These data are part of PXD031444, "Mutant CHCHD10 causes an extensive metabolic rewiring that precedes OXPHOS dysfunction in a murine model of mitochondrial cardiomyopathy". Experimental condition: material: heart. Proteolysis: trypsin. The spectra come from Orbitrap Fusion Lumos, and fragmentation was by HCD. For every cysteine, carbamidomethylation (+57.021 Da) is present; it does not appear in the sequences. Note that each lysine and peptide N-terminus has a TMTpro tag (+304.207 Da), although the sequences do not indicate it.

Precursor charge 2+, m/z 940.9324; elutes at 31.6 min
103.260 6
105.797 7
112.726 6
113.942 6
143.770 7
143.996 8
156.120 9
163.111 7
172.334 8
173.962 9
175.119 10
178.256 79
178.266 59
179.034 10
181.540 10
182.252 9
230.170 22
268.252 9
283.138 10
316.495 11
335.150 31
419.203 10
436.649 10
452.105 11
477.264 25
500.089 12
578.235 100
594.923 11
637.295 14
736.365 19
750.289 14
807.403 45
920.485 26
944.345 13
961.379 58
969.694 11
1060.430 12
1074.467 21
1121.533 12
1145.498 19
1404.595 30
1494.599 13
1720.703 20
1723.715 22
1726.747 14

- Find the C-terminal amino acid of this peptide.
  The residue is arginine (R).

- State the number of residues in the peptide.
  15 residues in total.

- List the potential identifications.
  GDCVALPNGDGGECR, firm

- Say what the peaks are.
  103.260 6 unassigned
105.797 7 unassigned
112.726 6 unassigned
113.942 6 unassigned
143.770 7 unassigned
143.996 8 unassigned
156.120 9 unassigned
163.111 7 unassigned
172.334 8 unassigned
173.962 9 unassigned
175.119 10 y1
178.256 79 unassigned
178.266 59 unassigned
179.034 10 unassigned
181.540 10 unassigned
182.252 9 unassigned
230.170 22 unassigned
268.252 9 unassigned
283.138 10 unassigned
316.495 11 unassigned
335.150 31 y2
419.203 10 unassigned
436.649 10 unassigned
452.105 11 unassigned
477.264 25 b2
500.089 12 unassigned
578.235 100 y5
594.923 11 unassigned
637.295 14 b3
736.365 19 b4
750.289 14 y7
807.403 45 b5
920.485 26 b6
944.345 13 y9-NH3
961.379 58 y9
969.694 11 unassigned
1060.430 12 unassigned
1074.467 21 y10
1121.533 12 unassigned
1145.498 19 y11
1404.595 30 y13
1494.599 13 unassigned
1720.703 20 unassigned
1723.715 22 unassigned
1726.747 14 unassigned

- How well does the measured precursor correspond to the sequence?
  Theory gives m/z 940.9311; the error is then +1.3 ppm.

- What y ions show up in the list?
  y1, y2, y5, y7, y9, y10, y11 and y13.

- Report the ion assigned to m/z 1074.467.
  Ion y10 is the peak at m/z 1074.467: the last 10 residues (LPNGDGGECR), charge 1+.